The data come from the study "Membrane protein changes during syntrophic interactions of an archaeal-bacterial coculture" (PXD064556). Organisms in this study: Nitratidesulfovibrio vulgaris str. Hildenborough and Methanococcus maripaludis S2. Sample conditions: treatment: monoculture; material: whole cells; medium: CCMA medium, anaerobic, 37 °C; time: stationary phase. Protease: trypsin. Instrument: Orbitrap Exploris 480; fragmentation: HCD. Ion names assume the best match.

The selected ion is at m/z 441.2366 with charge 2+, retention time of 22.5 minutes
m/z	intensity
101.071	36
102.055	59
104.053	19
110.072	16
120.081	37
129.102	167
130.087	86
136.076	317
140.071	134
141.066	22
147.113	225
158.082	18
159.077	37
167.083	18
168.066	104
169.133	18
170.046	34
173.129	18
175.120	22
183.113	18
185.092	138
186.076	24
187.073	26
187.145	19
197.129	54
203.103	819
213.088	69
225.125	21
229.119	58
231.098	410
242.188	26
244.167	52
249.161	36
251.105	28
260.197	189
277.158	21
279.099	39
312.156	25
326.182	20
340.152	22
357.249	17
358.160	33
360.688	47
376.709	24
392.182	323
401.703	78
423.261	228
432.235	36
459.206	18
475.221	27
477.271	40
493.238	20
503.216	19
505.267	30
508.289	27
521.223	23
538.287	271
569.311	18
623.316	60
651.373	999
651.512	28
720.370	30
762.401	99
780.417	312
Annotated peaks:
102.06,immonium E
129.10,y1-H2O
130.09,y1-NH3
136.08,immonium Y
147.11,y1
203.10,a2
213.09,b2-H2O
229.12,internal LD
231.10,b2
242.19,y2-H2O
251.11,internal DY-CO
260.20,y2
279.10,internal DY
340.15,internal ELD-H2O
358.16,internal ELD
392.18,internal LDY
423.26,y3
459.21,b4
505.27,internal LDYL
521.22,internal ELDY
538.29,y4
651.37,y5
762.40,y6-H2O
780.42,y6
Peptide call: TELDYLK [99%]
Modifications: none
Chemical formula: C40H64N8O14
Calculated monoisotopic mass: 880.4542 Da
Measured neutral mass: 880.459 Da
Residues whose order the peaks leave open: none